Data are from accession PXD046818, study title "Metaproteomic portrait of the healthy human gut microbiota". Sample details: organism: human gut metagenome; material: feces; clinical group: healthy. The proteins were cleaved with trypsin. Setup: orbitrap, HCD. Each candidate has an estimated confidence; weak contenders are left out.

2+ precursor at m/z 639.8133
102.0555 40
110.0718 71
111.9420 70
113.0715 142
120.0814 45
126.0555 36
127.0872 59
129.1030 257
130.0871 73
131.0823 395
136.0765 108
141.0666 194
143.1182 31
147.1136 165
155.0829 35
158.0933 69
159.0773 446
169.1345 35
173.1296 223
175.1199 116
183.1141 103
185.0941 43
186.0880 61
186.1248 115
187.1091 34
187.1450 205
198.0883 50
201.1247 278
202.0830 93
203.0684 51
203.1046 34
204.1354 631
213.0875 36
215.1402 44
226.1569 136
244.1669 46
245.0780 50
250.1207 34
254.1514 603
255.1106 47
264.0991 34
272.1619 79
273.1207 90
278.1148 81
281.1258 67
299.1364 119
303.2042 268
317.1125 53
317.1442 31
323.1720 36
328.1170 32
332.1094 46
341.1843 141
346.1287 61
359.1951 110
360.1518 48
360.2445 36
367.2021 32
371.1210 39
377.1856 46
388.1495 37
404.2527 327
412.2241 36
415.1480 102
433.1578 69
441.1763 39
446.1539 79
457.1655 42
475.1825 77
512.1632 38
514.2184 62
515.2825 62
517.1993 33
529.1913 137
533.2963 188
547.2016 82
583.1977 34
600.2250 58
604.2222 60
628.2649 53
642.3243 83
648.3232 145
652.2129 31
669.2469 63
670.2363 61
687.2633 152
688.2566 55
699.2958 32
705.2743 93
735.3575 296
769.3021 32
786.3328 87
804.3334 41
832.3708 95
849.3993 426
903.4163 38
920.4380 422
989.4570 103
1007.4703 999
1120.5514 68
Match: GTISANSDETVGK
Posterior probability: 99%
Other contenders: none
Precursor error: +1.7 ppm
Cleavages seen: 11 of 12
Neutral mass: 1277.612 Da
Ions assigned:
- 1007.47: y10+
- 204.14: y2+
- 254.15: b3-H2O+
- 159.08: b2+
- 849.40: y8+
- 920.44: y9+
- 131.08: a2+
- 404.25: y4+
- 735.36: y7+
- 201.12: internal-IS
- 303.20: y3+
- 129.10: y1-H2O+
- 173.13: internal-IS-CO
- 187.15: internal-TI-CO
- 141.07: b2-H2O+
- 533.30: y5+
- 147.11: y1+
- 648.32: y6+
- 341.18: b4-H2O+
- 186.12: y2-H2O+
- 359.20: b4+
- 183.11: internal-IS-H2O
- 989.46: y10-H2O+
- 832.37: y8-NH3+
- 202.08: internal-NS
- 273.12: internal-SAN
- 446.15: internal-NSDE
- 272.16: b3+
- 130.09: y1-NH3+
- 433.16: internal-SDET
- 158.09: internal-AN-CO
- 1120.55: y11+
- 515.28: y5-H2O+
- 186.09: internal-AN
- 346.13: internal-DET
- 317.11: internal-NSD
- 203.07: internal-SD
- 245.08: internal-DE
- 360.15: internal-SANS
- 255.11: internal-SAN-H2O
- 332.11: internal-SDE
- 244.17: a3+
- 215.14: internal-TI
- 102.06: imm E
- 903.42: y9-NH3+
- 388.15: internal-ANSD
- 412.22: b5-H2O+
- 187.11: y2-NH3+
- 328.12: internal-DET-H2O